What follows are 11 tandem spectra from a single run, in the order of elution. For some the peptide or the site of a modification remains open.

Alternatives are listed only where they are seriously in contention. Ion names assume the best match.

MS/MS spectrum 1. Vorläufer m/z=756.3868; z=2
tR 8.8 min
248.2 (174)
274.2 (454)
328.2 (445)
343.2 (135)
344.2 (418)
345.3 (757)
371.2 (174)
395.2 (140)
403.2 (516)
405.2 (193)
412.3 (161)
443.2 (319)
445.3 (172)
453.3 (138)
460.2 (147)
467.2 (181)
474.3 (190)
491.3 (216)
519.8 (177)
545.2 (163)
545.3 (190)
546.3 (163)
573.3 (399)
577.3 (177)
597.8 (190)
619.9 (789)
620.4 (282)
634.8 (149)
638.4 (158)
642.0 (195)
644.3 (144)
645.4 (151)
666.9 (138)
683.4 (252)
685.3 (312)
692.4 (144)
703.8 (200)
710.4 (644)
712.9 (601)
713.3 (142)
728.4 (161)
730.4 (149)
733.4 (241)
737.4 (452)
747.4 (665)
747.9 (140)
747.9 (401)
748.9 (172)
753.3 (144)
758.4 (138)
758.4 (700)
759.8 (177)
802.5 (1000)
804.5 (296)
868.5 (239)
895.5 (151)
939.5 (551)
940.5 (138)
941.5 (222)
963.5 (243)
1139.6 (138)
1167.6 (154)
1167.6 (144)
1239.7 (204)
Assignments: y2 at 248.2 | b2 at 274.2 | y3-NH3 at 328.2 | y3 at 345.3 | b3 at 403.2 | b4-NH3 at 443.2 | b4 at 460.2 | y4 at 474.3 | b10 2+ at 519.8 | a5 at 545.3 | b5 at 573.3 | y12 2+ at 619.9 | y6 at 644.3 | b13 2+ at 683.4 | b6-H2O at 692.4 | b6 at 710.4 | y13 2+ at 712.9 | y7-NH3 at 728.4 | parent-H2O 2+ at 747.4 | y8 at 802.5 | b8 at 868.5 | y9 at 939.5 | y9 M+1 at 940.5 | b9-H2O at 963.5 | a11 at 1139.6 | b11 at 1167.6
Call: SK(cm)EGLHGTLGEPTK
Confidence in the match: 0.75
Alternatives: another sequence or form (0.25)

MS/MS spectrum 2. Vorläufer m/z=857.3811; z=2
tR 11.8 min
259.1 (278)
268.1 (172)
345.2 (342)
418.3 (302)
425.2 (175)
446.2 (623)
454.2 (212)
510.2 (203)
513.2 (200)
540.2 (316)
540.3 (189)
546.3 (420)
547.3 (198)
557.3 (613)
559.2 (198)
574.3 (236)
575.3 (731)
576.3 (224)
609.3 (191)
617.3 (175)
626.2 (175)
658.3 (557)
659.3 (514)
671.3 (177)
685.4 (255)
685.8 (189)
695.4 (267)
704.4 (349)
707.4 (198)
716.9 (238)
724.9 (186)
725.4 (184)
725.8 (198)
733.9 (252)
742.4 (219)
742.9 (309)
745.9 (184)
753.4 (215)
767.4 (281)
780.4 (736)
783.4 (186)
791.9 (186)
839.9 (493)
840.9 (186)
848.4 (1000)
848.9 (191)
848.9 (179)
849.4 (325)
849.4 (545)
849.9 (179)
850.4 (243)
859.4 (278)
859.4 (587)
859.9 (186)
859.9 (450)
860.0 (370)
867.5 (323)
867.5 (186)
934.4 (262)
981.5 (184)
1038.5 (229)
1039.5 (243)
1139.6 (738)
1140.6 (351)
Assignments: b3 at 345.2 | b4 at 446.2 | y4 at 546.3 | b5-H2O at 557.3 | b5 at 575.3 | b5 M+1 at 576.3 | b6-H2O at 658.3 | y12 2+ at 685.4 | y13 2+ at 742.4 | y6 at 780.4 | parent-H2O 2+ at 848.4 | y7 at 867.5 | b9 at 934.4 | y8 at 981.5 | y9 at 1038.5 | y10 at 1139.6 | y10 M+1 at 1140.6
Call: TENTETGNSSFEEIR
Confidence in the match: 0.99
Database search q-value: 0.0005

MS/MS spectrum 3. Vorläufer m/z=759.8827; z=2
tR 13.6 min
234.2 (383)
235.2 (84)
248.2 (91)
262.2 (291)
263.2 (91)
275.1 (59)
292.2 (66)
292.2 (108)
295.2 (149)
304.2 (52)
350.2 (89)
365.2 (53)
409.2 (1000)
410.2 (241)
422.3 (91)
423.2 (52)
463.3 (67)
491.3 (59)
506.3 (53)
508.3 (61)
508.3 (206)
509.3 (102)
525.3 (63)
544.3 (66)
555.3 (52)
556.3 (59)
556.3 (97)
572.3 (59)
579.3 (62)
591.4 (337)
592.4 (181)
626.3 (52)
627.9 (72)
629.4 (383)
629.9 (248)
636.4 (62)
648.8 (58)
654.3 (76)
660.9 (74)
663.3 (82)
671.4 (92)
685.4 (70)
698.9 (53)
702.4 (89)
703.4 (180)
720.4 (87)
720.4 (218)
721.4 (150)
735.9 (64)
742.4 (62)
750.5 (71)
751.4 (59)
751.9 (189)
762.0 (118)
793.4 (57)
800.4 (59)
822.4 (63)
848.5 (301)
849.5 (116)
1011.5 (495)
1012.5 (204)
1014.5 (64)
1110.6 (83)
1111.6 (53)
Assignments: a2 at 234.2 | y2 at 248.2 | b2 at 262.2 | b3 at 409.2 | b3 M+1 at 410.2 | b4-NH3 at 491.3 | y8 2+ at 506.3 | b4 at 508.3 | y5 at 591.4 | y10 2+ at 629.4 | b5-NH3 at 654.3 | b5 at 671.4 | y6-H2O at 702.4 | y6 at 720.4 | y7 at 848.5 | y7 M+1 at 849.5 | y8 at 1011.5 | y8 M+1 at 1012.5 | y9 at 1110.6 | y9 M+1 at 1111.6
Call: NFFVYQEGK(cam)TTK
Confidence in the match: 0.70
Alternatives: another sequence or form (0.30)

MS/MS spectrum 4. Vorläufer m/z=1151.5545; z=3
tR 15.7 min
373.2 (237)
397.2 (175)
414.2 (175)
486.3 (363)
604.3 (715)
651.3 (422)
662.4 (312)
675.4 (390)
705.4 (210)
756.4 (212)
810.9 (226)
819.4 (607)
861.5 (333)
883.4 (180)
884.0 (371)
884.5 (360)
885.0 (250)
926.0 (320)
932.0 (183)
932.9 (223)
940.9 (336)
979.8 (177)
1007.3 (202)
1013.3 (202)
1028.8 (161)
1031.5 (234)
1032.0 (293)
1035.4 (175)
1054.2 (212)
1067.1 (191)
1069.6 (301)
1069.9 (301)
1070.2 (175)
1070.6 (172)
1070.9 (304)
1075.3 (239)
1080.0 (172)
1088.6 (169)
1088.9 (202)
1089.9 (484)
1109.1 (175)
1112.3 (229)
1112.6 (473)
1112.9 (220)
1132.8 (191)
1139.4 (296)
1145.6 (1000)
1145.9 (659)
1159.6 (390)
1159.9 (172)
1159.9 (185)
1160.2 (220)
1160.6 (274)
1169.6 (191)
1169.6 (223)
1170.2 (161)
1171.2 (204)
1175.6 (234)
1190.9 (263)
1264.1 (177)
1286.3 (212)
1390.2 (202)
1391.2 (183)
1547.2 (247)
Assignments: y6 at 604.3 | b6-H2O at 651.3 | b11 2+ at 662.4 | y7 at 675.4 | y8-H2O at 756.4 | b14 2+ at 819.4 | y9 at 861.5 | b15 2+ at 883.4 | b16 2+ at 932.0 | b18 2+ at 1032.0 | b20 2+ at 1139.4 | parent-H2O 3+ at 1145.6 | y12 at 1175.6 | y24 2+ at 1264.1 | b28 2+ at 1547.2
Call: NDPQTIEQLRQEGQQPVTSQEGQSVADQIGAT
Confidence in the match: 0.90
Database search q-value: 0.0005

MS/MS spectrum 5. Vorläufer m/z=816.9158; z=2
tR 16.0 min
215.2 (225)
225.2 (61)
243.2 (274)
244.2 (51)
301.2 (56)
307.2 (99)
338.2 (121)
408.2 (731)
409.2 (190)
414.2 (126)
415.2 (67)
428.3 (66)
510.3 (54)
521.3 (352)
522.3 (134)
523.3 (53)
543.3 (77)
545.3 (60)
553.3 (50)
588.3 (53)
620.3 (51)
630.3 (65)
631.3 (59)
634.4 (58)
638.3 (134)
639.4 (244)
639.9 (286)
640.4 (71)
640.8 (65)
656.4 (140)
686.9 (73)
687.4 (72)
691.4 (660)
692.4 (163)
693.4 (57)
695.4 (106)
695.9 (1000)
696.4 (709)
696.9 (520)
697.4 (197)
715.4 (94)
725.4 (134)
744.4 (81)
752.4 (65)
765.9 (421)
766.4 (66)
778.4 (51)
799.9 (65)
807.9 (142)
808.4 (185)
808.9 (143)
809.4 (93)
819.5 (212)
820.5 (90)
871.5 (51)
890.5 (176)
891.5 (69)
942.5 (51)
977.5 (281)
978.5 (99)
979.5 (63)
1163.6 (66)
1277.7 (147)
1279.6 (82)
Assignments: a2 at 215.2 | b2-H2O at 225.2 | b2 at 243.2 | y2 at 307.2 | b3-H2O at 338.2 | y3 at 408.2 | y3 M+1 at 409.2 | b5-H2O at 510.3 | y4 at 521.3 | y4 M+1 at 522.3 | y10 2+ at 553.3 | y12-H2O 2+ at 630.3 | y5 at 634.4 | b6-H2O at 638.3 | b6-NH3 at 639.4 | b6 at 656.4 | y13-H2O 2+ at 686.9 | y6 at 691.4 | y6 M+1 at 692.4 | y13 2+ at 695.9 | a7 at 715.4 | b7-H2O at 725.4 | y14 2+ at 752.4 | parent-H2O 2+ at 807.9 | y7 at 819.5 | y7 M+1 at 820.5 | y8 at 890.5 | y8 M+1 at 891.5 | b9 at 942.5 | y9 at 977.5 | y9 M+1 at 978.5 | y12 at 1277.7
Call: ELLN(deam)GQSAQGLITC(cam)K
Confidence in the match: 0.90
Alternatives: ELLNGQ(deam)SAQGLITC(cam)K (0.05)

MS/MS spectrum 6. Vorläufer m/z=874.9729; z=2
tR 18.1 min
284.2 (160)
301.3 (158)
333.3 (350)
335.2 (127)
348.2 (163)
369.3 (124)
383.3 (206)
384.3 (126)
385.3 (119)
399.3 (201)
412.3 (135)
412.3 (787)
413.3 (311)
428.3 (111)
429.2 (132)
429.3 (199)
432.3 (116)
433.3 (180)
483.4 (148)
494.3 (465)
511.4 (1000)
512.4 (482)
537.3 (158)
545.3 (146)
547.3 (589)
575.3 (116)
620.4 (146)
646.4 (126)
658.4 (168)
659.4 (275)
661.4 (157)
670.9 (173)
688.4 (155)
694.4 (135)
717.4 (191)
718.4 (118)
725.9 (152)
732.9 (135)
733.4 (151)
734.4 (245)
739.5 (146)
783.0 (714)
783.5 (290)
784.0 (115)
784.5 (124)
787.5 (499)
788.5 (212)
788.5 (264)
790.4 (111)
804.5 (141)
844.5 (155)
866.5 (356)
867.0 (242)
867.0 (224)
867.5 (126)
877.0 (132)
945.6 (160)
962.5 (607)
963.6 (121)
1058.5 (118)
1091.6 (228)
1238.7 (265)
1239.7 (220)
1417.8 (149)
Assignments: b3 at 284.2 | y2 at 333.3 | b4 at 412.3 | b4 M+1 at 413.3 | y3 at 432.3 | a5 at 483.4 | b5-NH3 at 494.3 | b5 at 511.4 | y4 at 547.3 | b6 at 658.4 | y6 at 717.4 | y13 2+ at 733.4 | y14 2+ at 783.0 | b7 at 787.5 | b7 M+1 at 788.5 | y7 at 804.5 | b8 at 844.5 | b9 at 945.6 | y9 at 962.5 | y9 M+1 at 963.6 | y10 at 1091.6 | y11 at 1238.7 | y11 M+1 at 1239.7
Call: AIVQVFEGTSGIDVK(cm)K
Confidence in the match: 0.70
Alternatives: AIVQVFEGTSGIDVKK(cm) (0.05); another sequence or form (0.25)

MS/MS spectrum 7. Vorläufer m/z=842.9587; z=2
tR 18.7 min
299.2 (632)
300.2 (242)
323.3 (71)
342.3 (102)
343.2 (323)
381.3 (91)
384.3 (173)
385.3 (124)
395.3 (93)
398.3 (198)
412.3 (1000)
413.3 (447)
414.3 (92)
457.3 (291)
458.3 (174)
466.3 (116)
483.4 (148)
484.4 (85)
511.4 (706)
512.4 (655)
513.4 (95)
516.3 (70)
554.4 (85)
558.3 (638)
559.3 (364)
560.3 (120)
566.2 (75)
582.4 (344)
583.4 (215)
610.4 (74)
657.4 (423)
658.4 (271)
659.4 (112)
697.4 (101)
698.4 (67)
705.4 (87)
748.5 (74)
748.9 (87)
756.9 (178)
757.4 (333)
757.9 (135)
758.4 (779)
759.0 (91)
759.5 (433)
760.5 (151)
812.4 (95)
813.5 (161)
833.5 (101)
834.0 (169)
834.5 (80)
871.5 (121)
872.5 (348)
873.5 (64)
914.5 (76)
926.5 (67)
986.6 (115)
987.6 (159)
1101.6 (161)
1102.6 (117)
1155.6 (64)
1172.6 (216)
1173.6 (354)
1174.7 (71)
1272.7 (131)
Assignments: -
Call: no reliable match

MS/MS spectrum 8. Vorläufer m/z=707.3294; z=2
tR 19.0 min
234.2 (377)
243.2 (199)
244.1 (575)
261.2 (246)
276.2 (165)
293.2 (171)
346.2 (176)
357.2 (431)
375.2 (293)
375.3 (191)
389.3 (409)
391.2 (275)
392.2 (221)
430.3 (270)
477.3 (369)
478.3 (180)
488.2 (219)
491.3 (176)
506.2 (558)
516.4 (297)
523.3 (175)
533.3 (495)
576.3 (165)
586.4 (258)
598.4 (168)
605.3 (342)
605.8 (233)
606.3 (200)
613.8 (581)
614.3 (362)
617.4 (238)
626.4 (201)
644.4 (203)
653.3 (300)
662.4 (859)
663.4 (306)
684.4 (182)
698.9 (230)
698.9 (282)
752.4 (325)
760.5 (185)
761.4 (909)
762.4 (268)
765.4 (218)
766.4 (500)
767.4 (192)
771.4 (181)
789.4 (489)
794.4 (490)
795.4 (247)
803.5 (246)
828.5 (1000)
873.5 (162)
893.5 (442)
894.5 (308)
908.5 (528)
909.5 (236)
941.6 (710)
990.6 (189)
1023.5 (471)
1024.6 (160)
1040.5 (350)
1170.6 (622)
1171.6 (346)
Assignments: y2 at 234.2 | b2 at 244.1 | b3 at 391.2 | b4-H2O at 488.2 | b4 at 506.2 | y5-NH3 at 516.4 | y5 at 533.3 | y6-H2O at 644.4 | b5 at 653.3 | y6 at 662.4 | y6 M+1 at 663.4 | b6 at 752.4 | y7 at 761.4 | y7 M+1 at 762.4 | y8 at 908.5 | y8 M+1 at 909.5 | y9 at 1023.5 | y9 M+1 at 1024.6 | y10 at 1170.6 | y10 M+1 at 1171.6
Call: N(deam)QFDFVEGEISK
Confidence in the match: 0.50
Alternatives: NQ(deam)FDFVEGEISK (0.45)

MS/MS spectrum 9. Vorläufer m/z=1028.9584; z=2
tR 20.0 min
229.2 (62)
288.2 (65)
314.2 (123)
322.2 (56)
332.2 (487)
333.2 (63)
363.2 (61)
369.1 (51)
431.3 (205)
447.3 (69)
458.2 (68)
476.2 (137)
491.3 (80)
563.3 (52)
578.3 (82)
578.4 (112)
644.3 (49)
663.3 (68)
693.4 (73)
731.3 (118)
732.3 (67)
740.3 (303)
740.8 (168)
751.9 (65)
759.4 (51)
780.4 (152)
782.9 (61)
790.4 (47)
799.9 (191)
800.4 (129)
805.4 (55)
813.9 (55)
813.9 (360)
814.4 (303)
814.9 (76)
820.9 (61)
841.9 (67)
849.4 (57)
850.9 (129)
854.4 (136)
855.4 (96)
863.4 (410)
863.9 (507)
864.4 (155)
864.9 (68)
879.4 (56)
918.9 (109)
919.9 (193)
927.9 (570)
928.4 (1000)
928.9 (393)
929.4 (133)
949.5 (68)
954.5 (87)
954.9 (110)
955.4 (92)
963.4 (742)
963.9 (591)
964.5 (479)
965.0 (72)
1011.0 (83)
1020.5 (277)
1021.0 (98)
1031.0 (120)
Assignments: y3-H2O at 314.2 | y3 at 332.2 | y4 at 431.3 | b5-H2O at 458.2 | b5 at 476.2 | y5 at 578.4 | b6-H2O at 644.3 | y6 at 693.4 | b7-H2O at 731.3 | b7-H2O M+1 at 732.3 | b13 2+ at 740.3 | y7 at 780.4 | b14 2+ at 813.9 | b15 2+ at 863.4 | b16 2+ at 927.9 | b17 2+ at 963.4
Call: SSVDSWSERNESDFVEAL
Confidence in the match: 0.90
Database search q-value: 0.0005

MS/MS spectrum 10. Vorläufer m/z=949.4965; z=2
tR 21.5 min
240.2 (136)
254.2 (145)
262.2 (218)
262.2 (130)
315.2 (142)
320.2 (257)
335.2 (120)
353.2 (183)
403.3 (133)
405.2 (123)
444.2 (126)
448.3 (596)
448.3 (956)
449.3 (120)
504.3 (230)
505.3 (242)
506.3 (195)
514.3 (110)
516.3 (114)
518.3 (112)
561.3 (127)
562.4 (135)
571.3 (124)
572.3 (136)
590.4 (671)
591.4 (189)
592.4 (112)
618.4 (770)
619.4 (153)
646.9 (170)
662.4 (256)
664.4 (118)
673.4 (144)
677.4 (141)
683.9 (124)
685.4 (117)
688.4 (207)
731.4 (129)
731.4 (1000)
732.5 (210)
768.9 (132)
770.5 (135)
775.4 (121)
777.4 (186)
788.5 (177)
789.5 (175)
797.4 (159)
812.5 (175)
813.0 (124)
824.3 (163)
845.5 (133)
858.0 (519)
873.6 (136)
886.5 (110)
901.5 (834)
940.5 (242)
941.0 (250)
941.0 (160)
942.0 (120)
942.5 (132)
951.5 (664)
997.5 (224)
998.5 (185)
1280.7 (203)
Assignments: y2 at 262.2 | b3-H2O at 315.2 | y4 or b4 at 448.3 | b5 at 505.3 | y5 at 561.3 | a6 at 590.4 | b6 at 618.4 | b6 M+1 at 619.4 | y6 at 662.4 | b7 at 731.4 | b7 M+1 at 732.5 | b8-H2O at 770.5 | y7 at 777.4 | b8 at 788.5 | a9 at 873.6 | b9 at 901.5 | y9 at 997.5 | y12 at 1280.7
Call: GKFDGILGLGYDTISVDK
Confidence in the match: 0.99
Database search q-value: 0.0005

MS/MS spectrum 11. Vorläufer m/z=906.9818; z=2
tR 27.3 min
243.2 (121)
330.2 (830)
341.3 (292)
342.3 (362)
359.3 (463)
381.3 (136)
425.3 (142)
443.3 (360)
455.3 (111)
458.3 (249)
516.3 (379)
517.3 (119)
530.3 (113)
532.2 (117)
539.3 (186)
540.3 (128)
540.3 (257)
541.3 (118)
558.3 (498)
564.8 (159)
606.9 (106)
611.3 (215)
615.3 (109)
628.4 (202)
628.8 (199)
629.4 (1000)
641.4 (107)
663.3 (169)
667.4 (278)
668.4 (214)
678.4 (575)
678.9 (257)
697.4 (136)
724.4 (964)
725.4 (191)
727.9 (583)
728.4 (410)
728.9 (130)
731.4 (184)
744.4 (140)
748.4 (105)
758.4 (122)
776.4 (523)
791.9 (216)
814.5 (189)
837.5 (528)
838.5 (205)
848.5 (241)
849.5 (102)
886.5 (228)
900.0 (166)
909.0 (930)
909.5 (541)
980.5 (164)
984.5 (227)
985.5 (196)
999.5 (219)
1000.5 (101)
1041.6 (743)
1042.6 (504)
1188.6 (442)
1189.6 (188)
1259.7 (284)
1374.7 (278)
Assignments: b2 at 243.2 | y3-H2O at 341.3 | y3 at 359.3 | b4-H2O at 425.3 | b4 at 443.3 | y4 at 458.3 | b5-H2O or y5-H2O at 539.3 | b5-NH3 at 540.3 | b5-NH3 M+1 at 541.3 | b6-NH3 at 611.3 | b6 at 628.4 | y6-H2O at 667.4 | y7 at 814.5 | b8 at 886.5 | b9 at 999.5 | b9 M+1 at 1000.5
Call: EILSNAEELEQVVQLV
Confidence in the match: 0.90
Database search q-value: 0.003

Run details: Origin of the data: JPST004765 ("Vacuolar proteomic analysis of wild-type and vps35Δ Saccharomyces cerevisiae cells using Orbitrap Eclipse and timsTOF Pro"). Organism(s): Saccharomyces cerevisiae. Sample conditions: strain: BY4741; material: isolated vacuoles; genotype: vps35 deletion; time: stationary phase. Digestion was done with trypsin. Fragments were measured at unit resolution, so match them within 0.5 m/z.